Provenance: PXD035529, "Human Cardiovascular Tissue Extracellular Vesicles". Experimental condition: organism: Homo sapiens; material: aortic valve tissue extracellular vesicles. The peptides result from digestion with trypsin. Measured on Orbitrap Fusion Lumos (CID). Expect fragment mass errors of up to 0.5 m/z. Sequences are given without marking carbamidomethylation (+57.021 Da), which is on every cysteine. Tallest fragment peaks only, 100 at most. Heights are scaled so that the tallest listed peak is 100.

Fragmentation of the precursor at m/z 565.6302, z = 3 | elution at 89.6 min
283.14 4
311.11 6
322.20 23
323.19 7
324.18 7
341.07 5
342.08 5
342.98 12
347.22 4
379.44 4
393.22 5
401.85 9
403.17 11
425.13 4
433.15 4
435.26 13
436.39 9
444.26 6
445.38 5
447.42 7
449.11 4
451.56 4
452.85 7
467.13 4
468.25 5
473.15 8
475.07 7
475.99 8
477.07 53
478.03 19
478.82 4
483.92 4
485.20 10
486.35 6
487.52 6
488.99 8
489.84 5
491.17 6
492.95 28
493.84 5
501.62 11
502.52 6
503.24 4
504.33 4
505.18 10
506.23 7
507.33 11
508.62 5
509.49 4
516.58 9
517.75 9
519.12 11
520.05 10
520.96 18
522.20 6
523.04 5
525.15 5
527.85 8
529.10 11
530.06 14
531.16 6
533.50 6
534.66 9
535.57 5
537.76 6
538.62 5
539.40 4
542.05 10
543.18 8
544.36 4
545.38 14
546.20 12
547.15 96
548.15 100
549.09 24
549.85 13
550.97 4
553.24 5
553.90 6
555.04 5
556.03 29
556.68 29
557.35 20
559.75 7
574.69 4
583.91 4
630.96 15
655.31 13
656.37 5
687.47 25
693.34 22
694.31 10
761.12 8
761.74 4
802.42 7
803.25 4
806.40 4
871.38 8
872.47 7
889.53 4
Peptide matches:
- TPQQSIFSLEELFR - almost certain, 99%
Calculated monoisotopic mass: 1693.8675 Da | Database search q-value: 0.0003 | Protein match: Collagenase ColG (colG, Q9X721) | Taxon: Hathewaya histolytica
Matched peaks: 322.20: y2; 435.26: y3; 693.34: y5; 806.40: y6; 520.96: y8(2+); 655.31: b6; 802.42: b7; 401.85: b7(2+); 889.53: b8; 630.96: b11(2+); 687.47: b12(2+); 492.95: b9-18(2+); 656.37: b6 iso1; 694.31: y5 iso1; 803.25: b7 iso1